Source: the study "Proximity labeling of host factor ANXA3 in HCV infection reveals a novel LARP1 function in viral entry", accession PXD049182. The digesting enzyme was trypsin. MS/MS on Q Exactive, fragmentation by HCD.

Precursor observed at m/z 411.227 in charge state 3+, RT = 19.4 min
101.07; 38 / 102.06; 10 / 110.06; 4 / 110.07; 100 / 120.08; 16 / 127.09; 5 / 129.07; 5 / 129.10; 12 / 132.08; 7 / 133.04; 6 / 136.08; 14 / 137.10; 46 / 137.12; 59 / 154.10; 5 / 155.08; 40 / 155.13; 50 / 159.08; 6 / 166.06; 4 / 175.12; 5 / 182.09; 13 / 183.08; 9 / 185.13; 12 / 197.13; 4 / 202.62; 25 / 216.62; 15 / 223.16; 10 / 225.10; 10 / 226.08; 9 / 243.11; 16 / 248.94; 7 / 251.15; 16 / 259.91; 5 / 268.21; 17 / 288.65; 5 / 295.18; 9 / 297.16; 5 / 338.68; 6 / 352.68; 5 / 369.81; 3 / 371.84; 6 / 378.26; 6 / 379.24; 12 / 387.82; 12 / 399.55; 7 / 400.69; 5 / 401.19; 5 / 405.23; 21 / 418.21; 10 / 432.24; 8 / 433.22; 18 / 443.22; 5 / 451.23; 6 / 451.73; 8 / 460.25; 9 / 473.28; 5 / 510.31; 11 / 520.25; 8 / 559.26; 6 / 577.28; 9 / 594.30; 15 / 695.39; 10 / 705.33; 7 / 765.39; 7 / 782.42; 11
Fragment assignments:
| m/z | ion |
|---|---|
| 101.07 | a1 |
| 110.07 | imm. H |
| 137.12 | y1-H2O |
| 155.13 | y1 |
| 182.09 | b2-H2O |
| 183.08 | b2-NH3 |
| 185.13 | internal AL |
| 216.62 | b4-H2O²⁺ |
| 223.16 | internal LH-CO |
| 225.10 | internal HS |
| 243.11 | internal QN |
| 251.15 | internal LH |
| 268.21 | y2 |
| 288.65 | b6-H2O²⁺ |
| 295.18 | b3-H2O |
| 352.68 | b7-H2O²⁺ |
| 378.26 | y3-H2O |
| 379.24 | y3-NH3 |
| 405.23 | p-H2O³⁺ |
| 432.24 | b4-H2O |
| 433.22 | b4-NH3 |
| 451.73 | y8-NH3²⁺ |
| 460.25 | y8²⁺ |
| 510.31 | y4 |
| 520.25 | b5-NH3 |
| 577.28 | b6-NH3 |
| 594.30 | b6 |
| 695.39 | y6 |
| 705.33 | b7-NH3 |
| 765.39 | y7-NH3 |
| 782.42 | y7 |
Best candidate: QALHSGQNQLK[+8.0142], 99%
Monoisotopic mass: 1230.6560 Da | Share of listed intensity explained: 63% | Cleavages seen: 7 of 10 | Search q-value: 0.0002 | Source protein: Delta-1-pyrroline-5-carboxylate synthase (ALDH18A1, P54886) | Position in protein: 139-149 | Residues whose order the peaks leave open: Q1-L3, N8-Q9